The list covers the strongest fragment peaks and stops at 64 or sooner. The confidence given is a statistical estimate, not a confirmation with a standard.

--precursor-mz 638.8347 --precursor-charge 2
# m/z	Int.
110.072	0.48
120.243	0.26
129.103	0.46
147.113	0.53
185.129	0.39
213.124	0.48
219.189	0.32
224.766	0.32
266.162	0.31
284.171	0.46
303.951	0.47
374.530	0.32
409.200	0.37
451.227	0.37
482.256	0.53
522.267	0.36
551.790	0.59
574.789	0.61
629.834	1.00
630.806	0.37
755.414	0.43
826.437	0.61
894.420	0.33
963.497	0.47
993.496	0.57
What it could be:
1. ALEHAKDEVHK [confident, 99%]
PTMs: none; Theoretical neutral mass: 1275.6571 Da; Error: -1.8 ppm; Matched intensity: 64%; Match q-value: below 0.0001; Protein's organism: Mus musculus; Precursor neutral mass: 1275.655 Da; Order not fixed by the main ion series: A1-L2, K6-E8
Assigned peaks: 110.07 [imm H]; 129.10 [y1-H2O]; 147.11 [y1]; 185.13 [b2]; 266.16 [y2-H2O]; 284.17 [y2]; 451.23 [b4]; 482.26 [y8²⁺]; 522.27 [b5]; 629.83 [precursor-H2O²⁺]; 755.41 [y6]; 826.44 [y7]; 894.42 [b8]; 963.50 [y8]; 993.50 [b9]

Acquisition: The sample was prepared from Mus musculus. Digestion: trypsin. Instrument = Q Exactive HF; fragmentation = HCD.